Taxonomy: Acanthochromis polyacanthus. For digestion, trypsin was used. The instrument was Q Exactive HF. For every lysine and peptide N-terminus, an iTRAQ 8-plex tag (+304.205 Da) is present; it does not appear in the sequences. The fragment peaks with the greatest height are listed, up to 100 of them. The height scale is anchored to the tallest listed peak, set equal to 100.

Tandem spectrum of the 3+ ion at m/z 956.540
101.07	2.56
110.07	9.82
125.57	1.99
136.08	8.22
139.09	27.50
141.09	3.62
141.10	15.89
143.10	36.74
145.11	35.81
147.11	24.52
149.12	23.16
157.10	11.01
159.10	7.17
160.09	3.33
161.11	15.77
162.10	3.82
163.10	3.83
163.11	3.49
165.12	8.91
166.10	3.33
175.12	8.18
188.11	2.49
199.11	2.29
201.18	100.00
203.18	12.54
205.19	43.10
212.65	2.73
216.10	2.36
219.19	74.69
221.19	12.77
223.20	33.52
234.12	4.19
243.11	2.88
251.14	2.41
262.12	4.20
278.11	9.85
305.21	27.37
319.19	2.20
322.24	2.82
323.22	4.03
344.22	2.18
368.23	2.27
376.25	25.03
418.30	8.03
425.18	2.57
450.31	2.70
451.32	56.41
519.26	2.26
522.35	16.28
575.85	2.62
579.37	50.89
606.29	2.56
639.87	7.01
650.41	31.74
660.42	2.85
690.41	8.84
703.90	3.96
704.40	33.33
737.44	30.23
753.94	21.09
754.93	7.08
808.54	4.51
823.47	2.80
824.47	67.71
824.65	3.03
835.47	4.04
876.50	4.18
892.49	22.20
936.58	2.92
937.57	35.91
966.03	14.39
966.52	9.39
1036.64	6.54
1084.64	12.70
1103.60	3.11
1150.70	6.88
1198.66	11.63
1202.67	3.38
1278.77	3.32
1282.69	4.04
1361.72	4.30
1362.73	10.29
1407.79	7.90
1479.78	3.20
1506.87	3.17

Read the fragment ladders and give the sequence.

The precursor's neutral mass is 2866.598 Da, given m/z 956.540 and charge 3+.

y-ion ladder, read starting at the C-terminus, from H2O plus a proton (19.018):
y1 451.32: +432.30 = K(+304.21)
y2 522.35: +71.03 = A
y3 579.37: +57.02 = G
y4 650.41: +71.04 = A
y5 737.44: +87.03 = S
y6 824.47: +87.03 = S
y7 937.57: +113.10 = L/I
y8 1084.64: +147.07 = F
Final y -> MH+: 1782.97 = a gap (residues unknown)

For the b series, read from the N-terminus and start from a proton (1.007):
b1 376.25: +375.24 = A with the terminal +304.21
b2 808.54: +432.29 = K(+304.21)
b4 1036.64: +228.10 = a gap that could be D + L/I, or E + V, or M + P, or N + N
b5 1150.70: +114.06 = N
b6 1278.77: +128.07 = Q
b8 1506.87: +228.10 = a gap that could be D + L/I, or E + V, or M + P, or N + N

b 1506.87 plus y 1084.64 differs from the neutral mass plus two protons by 277.10 = a gap that could be N + Y

Putting the steps together: AK[gap 228.10]NQ[gap 228.10][gap 277.10]FLSSAGAK. This is not a full sequence. L is written for L/I.

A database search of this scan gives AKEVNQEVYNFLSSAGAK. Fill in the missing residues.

228.10 Da is EV, whose residues add up to 228.111.
228.10 Da is EV, whose residues add up to 228.111.
277.10 Da is YN, whose residues add up to 277.106.
Whole peptide: calculated 2866.596 Da, measured 2866.598.

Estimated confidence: very strong
What each peak is:
101.07,Imm-Q
136.08,Imm-Y
216.10,internal SAG
234.12,internal NF-28
243.11,internal NQ
262.12,internal NF
278.11,internal YN
305.21,whole tag
376.25,b1
451.32,y1
522.35,y2
575.85,b5^2
579.37,y3
639.87,b6^2
650.41,y4
704.40,b7^2
737.44,y5
753.94,b8^2
808.54,b2
824.47,y6
835.47,b9^2
892.49,b10^2
937.57,y7
966.03,b11^2
1036.64,b4
1084.64,y8
1150.70,b5
1198.66,y9
1278.77,b6
1361.72,y10
1407.79,b7
1506.87,b8